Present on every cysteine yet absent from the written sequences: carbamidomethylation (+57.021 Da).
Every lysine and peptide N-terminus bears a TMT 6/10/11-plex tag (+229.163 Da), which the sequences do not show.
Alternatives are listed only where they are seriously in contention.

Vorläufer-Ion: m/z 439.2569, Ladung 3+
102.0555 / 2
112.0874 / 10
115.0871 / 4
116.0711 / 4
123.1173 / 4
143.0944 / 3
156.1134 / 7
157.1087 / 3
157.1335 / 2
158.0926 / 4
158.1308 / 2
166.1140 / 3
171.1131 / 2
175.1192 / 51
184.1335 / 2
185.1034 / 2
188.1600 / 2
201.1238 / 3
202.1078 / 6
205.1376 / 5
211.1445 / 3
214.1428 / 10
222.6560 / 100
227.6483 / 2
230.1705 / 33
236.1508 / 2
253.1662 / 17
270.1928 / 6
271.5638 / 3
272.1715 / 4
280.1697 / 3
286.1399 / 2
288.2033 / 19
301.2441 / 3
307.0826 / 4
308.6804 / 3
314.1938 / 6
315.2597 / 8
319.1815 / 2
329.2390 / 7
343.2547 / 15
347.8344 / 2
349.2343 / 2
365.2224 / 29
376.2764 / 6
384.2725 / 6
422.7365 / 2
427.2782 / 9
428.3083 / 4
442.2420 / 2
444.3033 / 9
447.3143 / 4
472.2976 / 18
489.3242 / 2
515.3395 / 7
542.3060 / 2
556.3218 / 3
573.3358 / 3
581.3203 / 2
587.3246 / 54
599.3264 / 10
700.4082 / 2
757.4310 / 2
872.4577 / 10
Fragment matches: 175.12 -> y1 | 166.11 -> y2^2 | 444.30 -> y3 | 222.66 -> y3^2 | 280.17 -> y4^2 | 308.68 -> y5^2 | 365.22 -> y6^2 | 422.74 -> y7^2 | 343.25 -> b1 | 472.30 -> b2 | 587.32 -> b3 | 700.41 -> b4 | 757.43 -> b5 | 872.46 -> b6 | 157.11 -> y1-H2O | 158.09 -> y1-NH3 | 314.19 -> y2-NH3 | 427.28 -> y3-NH3 | 214.14 -> y3-NH3^2 | 542.31 -> y4-NH3 | 599.33 -> y5-NH3 | 315.26 -> a1 | 171.11 -> internal LG | 270.19 -> internal LR | 286.14 -> internal DLG | 442.24 -> internal GDLR | 102.06 -> imm. E | 112.09 -> imm. R-NH3 | 230.17 -> tag ion
Peptide matches: {"LEDLGDLRR": 0.99}
Formula: C53[13C]4H99N16[15N]O18
Precursor mass error: +2.3 ppm
Source protein: Protein Hook homolog 3 (Hook3, Q8BUK6)
Protein positions: 327-335
Residues the ladder does not order: none

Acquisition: The sample comes from Mus musculus. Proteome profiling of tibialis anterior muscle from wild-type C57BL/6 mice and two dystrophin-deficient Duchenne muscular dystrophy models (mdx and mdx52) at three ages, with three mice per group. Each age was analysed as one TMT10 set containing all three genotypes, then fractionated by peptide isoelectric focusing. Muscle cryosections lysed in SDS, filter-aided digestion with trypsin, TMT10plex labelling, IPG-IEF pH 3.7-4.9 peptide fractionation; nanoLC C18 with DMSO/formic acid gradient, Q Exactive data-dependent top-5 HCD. Conditions of this sample: strain: C57BL/6 background; material: tibialis anterior muscle; health: mixed: healthy and Duchenne muscular dystrophy models; time: 16 weeks of age; multiplexed genotypes: wild type, mdx, mdx52 (3 mice each); fraction: IEF fraction 45. Peptides were generated by digestion with trypsin. Acquisition details: instrument Q Exactive, fragmentation HCD.